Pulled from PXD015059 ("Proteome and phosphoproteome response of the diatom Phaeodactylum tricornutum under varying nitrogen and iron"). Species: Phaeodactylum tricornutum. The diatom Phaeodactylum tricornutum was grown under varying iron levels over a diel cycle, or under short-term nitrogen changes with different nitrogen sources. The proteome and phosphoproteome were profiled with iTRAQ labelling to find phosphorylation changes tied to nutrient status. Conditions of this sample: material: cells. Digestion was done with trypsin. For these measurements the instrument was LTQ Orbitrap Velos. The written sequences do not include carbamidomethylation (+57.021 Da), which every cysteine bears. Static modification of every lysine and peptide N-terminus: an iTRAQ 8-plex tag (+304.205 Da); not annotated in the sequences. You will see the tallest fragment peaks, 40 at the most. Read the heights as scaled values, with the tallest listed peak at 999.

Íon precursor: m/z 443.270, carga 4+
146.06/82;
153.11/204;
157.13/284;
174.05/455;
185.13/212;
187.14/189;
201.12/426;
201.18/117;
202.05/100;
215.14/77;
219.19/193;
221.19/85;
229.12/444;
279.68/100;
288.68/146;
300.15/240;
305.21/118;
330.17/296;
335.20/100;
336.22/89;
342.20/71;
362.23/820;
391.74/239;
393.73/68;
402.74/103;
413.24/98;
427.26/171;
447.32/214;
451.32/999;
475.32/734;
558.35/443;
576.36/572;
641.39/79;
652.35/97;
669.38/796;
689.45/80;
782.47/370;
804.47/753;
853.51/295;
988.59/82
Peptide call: GITIDIALW(diox)K (prob. 0.90)
Elemental formula: C68[13C]14H136N18[15N]2O22
Calculated mass: 1769.0548 Da
Matched intensity: 84%
Cleavages seen: 9 of 9
Protein match: Elongation factor 1 alpha (Q5EUA2)
Neutral mass: 1769.051 Da
Residues the ladder does not order: none
Explained peaks: 157.13: int IA-CO; 185.13: int IA; 187.14: int IT-CO; 201.12: int ID-CO; 215.14: int IT; 229.12: int ID; 300.15: int DIA; 305.21: tag ion; 330.17: int TID; 335.20: y2^2; 342.20: int IDI; 362.23: b1; 391.74: y3^2; 413.24: int IDIA; 427.26: y4^2; 447.32: a2; 451.32: y1; 475.32: b2; 558.35: b3-H2O; 576.36: b3; 652.35: y2-NH3; 669.38: y2; 689.45: b4; 782.47: y3; 804.47: b5; 853.51: y4; 988.59: b7